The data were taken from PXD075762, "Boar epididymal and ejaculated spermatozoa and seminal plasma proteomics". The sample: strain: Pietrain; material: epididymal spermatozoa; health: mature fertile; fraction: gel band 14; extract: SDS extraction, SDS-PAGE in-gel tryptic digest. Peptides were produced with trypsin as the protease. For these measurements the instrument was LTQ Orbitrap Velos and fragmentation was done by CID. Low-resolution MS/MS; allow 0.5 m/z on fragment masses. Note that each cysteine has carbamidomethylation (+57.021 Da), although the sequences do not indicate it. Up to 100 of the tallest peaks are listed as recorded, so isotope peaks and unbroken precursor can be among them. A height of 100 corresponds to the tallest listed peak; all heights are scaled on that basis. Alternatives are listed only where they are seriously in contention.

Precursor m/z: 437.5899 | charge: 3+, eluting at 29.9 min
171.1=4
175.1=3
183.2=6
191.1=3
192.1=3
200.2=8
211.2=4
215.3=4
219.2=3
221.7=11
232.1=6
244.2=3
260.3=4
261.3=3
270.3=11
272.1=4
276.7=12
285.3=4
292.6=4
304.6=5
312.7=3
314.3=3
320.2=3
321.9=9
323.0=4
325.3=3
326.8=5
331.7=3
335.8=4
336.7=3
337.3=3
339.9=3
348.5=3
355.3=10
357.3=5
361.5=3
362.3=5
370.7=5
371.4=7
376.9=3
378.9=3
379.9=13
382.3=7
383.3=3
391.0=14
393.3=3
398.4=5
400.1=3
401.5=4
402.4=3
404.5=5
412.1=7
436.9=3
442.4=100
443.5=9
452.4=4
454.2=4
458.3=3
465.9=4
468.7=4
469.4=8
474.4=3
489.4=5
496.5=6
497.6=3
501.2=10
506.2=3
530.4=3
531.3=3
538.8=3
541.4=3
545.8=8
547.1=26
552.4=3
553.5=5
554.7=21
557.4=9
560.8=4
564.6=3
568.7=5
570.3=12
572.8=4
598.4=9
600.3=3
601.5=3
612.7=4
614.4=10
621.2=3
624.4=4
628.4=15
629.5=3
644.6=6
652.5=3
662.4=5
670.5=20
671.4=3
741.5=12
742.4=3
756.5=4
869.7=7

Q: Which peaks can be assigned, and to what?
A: 175.1 [y1]; 442.4 [y4]; 221.7 [y4++]; 570.3 [y5]; 270.3 [b2]; 200.2 [b3++]; 557.4 [b5]; 670.5 [b6]; 741.5 [b7]; 443.5 [y4 isotope]; 671.4 [b6 isotope]; 742.4 [b7 isotope]

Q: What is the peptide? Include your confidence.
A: IREGTLAQPLGR [near certain, 99%]

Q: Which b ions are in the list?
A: b2, b3, b5, b6 and b7.

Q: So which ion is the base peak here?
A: m/z: 442.4 | Ion: y4 | Description: the last 4 residues (PLGR), charge 1+

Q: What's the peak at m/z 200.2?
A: m/z 200.2 corresponds to b3++, i.e. the first 3 residues (IRE), charge 2+.

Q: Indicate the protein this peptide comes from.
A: L-fucose dehydrogenase (BCAT2, A0A8D0HX56), residues 206 to 217.